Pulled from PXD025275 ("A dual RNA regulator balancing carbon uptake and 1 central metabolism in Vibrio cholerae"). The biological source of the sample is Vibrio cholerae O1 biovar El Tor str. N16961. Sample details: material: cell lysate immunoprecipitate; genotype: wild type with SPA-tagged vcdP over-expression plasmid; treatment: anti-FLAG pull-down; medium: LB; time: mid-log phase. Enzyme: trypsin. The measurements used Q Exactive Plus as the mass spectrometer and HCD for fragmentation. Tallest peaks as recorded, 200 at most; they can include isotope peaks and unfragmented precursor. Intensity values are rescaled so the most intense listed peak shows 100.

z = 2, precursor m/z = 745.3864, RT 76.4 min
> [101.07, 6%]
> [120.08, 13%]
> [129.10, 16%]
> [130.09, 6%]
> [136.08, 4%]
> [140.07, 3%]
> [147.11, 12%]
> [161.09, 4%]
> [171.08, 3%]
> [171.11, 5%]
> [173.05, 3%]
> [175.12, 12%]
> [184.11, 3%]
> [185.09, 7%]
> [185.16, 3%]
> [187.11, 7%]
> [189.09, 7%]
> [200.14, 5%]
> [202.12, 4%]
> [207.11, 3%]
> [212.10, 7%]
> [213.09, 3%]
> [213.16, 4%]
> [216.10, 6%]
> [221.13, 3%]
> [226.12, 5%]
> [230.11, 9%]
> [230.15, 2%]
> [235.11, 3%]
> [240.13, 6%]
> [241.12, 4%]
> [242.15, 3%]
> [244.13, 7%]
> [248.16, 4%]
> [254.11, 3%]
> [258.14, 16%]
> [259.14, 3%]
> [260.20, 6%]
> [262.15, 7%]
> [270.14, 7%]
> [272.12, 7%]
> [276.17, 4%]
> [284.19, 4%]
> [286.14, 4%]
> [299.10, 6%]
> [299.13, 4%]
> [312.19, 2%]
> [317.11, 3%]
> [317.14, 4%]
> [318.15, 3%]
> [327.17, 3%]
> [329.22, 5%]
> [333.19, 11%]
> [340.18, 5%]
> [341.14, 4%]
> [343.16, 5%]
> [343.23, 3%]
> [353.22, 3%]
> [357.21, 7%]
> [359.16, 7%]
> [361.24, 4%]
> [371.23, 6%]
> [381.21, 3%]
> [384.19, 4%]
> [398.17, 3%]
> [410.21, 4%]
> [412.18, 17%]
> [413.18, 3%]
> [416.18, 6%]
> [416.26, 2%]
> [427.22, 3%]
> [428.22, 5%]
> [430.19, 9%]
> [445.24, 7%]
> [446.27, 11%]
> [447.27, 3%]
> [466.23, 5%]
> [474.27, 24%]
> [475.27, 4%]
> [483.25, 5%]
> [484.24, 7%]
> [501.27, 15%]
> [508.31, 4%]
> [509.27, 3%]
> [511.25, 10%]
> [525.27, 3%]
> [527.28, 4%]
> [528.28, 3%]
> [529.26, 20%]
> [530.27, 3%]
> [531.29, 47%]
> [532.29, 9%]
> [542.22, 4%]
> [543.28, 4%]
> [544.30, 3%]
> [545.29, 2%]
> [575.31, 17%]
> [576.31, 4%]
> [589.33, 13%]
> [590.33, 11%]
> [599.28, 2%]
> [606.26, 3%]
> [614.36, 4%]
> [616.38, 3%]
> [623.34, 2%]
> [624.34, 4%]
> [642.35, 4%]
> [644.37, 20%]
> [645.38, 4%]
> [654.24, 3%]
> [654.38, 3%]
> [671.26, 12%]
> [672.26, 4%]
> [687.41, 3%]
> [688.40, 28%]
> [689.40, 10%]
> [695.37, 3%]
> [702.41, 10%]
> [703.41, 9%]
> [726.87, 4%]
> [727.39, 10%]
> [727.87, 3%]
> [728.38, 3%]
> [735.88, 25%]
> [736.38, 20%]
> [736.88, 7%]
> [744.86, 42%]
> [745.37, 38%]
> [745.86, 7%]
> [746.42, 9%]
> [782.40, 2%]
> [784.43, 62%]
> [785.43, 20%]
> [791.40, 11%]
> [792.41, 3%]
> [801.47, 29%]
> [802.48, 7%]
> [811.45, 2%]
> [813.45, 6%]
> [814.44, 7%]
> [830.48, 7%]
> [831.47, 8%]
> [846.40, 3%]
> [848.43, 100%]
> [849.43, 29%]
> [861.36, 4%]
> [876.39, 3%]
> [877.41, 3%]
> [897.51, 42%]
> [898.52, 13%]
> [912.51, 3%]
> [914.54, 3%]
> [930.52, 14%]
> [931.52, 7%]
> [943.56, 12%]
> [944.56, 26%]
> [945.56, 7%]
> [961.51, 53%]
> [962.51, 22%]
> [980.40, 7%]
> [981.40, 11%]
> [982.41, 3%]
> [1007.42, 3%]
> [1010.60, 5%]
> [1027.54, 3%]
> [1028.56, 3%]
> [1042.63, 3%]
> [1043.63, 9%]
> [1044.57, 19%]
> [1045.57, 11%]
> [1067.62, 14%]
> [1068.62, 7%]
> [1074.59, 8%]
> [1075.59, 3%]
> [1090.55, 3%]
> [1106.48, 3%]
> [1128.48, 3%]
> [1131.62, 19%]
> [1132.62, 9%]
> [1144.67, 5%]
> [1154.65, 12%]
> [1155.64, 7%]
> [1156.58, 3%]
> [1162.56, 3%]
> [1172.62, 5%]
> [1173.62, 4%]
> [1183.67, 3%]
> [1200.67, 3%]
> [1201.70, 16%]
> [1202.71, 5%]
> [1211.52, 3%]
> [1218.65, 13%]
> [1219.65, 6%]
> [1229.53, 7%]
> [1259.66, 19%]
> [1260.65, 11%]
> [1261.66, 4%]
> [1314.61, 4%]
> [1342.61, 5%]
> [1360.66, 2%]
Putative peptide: GDVSGLIGM(+15.99)IGPTTR
Conf.: almost certain, 99%
Lower-ranked matches: none
Modifications: oxidation on M9 | Formula: C62H108N18O22S | Share of listed intensity explained: 41% | Neutral mass: 1488.758 Da | Order taken from the database: G1-D2, P12-T13
Peak annotations:
173.05	b2
175.12	y1
240.13	SGL-H2O internal
244.13	a3
254.11	b3-H2O
258.14	SGL internal
259.14	SGL internal 13C
272.12	b3
276.17	y2
284.19	GLI internal
318.15	IGM(+15.99) internal
341.14	b4-H2O
357.21	VSGL internal
359.16	b4
371.23	SGLI internal
398.17	b5-H2O
416.18	b5
474.27	y4
501.27	a6
511.25	b6-H2O
529.26	b6
530.27	b6 13C
531.29	y5
532.29	y5 13C
624.34	b7-H2O
642.35	b7
644.37	y6
645.38	y6 13C
782.40	b9-CH4SO
784.43	y8-CH4SO
785.43	y8-CH4SO 13C
791.40	y7
792.41	y7 13C
846.40	b9
848.43	y8
849.43	y8 13C
897.51	y9-CH4SO
898.52	y9-CH4SO 13C
961.51	y9
962.51	y9 13C
1010.60	y10-CH4SO
1067.62	y11-CH4SO
1068.62	y11-CH4SO 13C
1074.59	y10
1075.59	y10 13C
1131.62	y11
1132.62	y11 13C
1154.65	y12-CH4SO
1218.65	y12
1219.65	y12 13C